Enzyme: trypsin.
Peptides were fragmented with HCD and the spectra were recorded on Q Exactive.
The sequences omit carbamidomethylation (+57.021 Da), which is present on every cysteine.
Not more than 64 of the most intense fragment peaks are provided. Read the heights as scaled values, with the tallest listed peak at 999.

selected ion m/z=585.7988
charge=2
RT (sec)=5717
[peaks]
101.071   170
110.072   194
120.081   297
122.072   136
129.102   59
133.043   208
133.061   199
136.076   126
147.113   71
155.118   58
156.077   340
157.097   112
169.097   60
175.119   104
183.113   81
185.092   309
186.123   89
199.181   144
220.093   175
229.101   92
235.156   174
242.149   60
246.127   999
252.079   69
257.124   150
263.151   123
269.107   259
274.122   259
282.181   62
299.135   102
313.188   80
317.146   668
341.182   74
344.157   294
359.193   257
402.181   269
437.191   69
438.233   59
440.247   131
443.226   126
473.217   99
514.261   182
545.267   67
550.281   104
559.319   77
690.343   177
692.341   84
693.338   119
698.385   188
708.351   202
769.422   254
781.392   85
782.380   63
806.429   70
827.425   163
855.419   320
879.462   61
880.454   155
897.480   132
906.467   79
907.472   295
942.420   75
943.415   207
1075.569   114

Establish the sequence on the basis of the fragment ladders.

For the precursor at m/z 585.7988 in charge state 2+, the neutral mass is 1169.583 Da.

Start at 19.018 (water plus a proton) and follow the y series from the C-terminus:
y1 156.077: +137.059 = H
y2 257.124: +101.047 = T
y3 344.157: +87.033 = S
y4 443.226: +99.069 = V
y5 514.261: +71.035 = A
y7 698.385: +184.124 = perhaps A + L/I (order unknown)
y8 769.422: +71.037 = A
y9 897.480: +128.058 = Q
Remainder from the last y ion to MH+: 273.11 = perhaps C(+57.02) + L/I, or S + W (order unknown)

b ions, from the N-terminus, starting at a proton (1.007):
b2 274.122: +273.115 = perhaps C(+57.02) + L/I, or S + W (order unknown)
b3 402.181: +128.059 = Q
b4 473.217: +71.036 = A

The steps fix <gap 273.115>QA<gap 184.124>AVSTH, where a mass stands for residues that they leave open.

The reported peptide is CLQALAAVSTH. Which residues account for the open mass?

273.115 = C[Carbamidomethyl]L (calculated 273.115)
184.124 = LA (calculated 184.121)
Total: 1169.586 Da calculated, 1169.583 Da from the precursor.

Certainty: 99%
Peak annotations: y1 156.077; y2 257.124; y3 344.157; y4 443.226; y5 514.261; y7 698.385; y8 769.422; y9 897.480; b2 274.122; b3 402.181; b4 473.217; y9-H2O 879.462; y9-NH3 880.454; a1 133.043; a2 246.127; AAV internal 242.149; LQA internal 313.188; AVST internal 359.193; imm. Q 101.071; imm. H 110.072